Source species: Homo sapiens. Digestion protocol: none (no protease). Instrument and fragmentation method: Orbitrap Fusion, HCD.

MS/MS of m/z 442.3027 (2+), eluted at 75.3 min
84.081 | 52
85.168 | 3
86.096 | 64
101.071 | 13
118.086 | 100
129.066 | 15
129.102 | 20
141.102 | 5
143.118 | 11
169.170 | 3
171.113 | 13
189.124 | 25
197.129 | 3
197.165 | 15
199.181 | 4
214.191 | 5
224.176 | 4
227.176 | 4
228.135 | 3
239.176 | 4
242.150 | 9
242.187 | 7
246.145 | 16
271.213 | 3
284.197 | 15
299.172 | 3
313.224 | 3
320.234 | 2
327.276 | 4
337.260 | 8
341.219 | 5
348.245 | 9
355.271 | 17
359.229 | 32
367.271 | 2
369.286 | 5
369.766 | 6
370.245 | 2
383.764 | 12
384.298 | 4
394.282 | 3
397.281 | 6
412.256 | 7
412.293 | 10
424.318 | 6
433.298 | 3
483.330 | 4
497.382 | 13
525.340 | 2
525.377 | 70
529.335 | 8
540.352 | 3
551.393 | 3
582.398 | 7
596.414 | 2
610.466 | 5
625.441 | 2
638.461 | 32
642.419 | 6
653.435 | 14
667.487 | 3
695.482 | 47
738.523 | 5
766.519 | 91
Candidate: KLIGIIGAV, secure
PTMs: none; Elemental formula: C42H78N10O10; Calculated mass: 882.5902 Da; Precursor error: +0.7 ppm; Explained intensity: 84%; Protein: Fanconi anemia group D2 protein (FANCD2, Q9BXW9); Protein positions: 571-579
Identified fragments:
  84.08 Imm-K-NH3
  86.10 Imm-L/I
  101.07 internal-GA-CO
  118.09 y(1)
  129.07 internal-GA
  171.11 y(2)-H2O
  189.12 y(2)
  199.18 internal-LI-CO
  214.19 a(2)
  224.18 b(2)-H2O
  227.18 internal-LI
  228.14 y(3)-H2O
  242.15 internal-IGA
  242.19 b(2)
  246.15 y(3)
  284.20 internal-LIG
  327.28 a(3)
  337.26 b(3)-H2O
  341.22 y(4)-H2O
  348.25 b(7)²⁺
  355.27 b(3)
  359.23 y(4)
  383.76 b(8)²⁺
  384.30 a(4)
  394.28 b(4)-H2O
  397.28 internal-LIGI
  412.29 b(4)
  433.30 precursor-H2O²⁺
  497.38 a(5)
  525.38 b(5)
  529.34 y(6)
  610.47 a(6)
  638.46 b(6)
  642.42 y(7)
  667.49 a(7)
  695.48 b(7)
  738.52 a(8)
  766.52 b(8)